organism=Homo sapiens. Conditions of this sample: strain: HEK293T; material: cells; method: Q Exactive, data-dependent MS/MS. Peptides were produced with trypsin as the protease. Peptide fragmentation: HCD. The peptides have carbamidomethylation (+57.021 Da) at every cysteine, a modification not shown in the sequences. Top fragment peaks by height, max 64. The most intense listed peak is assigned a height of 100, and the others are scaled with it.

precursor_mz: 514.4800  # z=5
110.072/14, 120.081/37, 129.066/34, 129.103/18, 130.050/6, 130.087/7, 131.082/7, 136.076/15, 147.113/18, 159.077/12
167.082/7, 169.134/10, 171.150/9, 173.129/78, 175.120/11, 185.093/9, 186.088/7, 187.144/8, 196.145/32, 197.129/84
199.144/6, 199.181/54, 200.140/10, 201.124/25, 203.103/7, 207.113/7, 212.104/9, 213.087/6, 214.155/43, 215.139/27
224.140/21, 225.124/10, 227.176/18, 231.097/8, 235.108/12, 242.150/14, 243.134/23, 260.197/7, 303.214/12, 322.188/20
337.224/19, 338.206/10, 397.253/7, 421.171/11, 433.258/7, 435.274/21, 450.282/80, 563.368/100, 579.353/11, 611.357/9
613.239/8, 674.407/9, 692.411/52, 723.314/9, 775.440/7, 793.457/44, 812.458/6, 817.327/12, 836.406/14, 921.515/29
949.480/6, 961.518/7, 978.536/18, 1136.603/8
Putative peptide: QIIIEANDRHLESAGQTEIFRK (probable)
Modifications: none
Molecular formula: C111H182N34O36
Explained intensity: 62%
Cleavages seen: 10 of 21
Source protein: Spermatogenesis-defective protein 39 homolog (VIPAS39, Q9H9C1)
Species: Homo sapiens
Annotation: 147.11 y(1); 303.21 y(2); 450.28 y(3); 563.37 y(4); 692.41 y(5); 793.46 y(6); 921.52 y(7); 978.54 y(8); 1136.60 y(10); 242.15 b(2); 129.10 y(1)-H2O; 130.09 y(1)-NH3; 433.26 y(3)-NH3; 775.44 y(6)-H2O; 961.52 y(8)-NH3; 224.14 b(2)-H2O; 225.12 b(2)-NH3; 337.22 b(3)-H2O; 338.21 b(3)-NH3; 579.35 b(5)-H2O; 214.16 a(2); 129.07 int. AG; 131.08 int. SA-CO; 159.08 int. SA; 186.09 int. AN; 199.18 int. II-CO; 203.10 int. TE-CO; 213.09 int. TE-H2O; 215.14 int. IE-CO; 227.18 int. II; 231.10 int. TE; 243.13 int. IE; 110.07 imm H; 120.08 imm F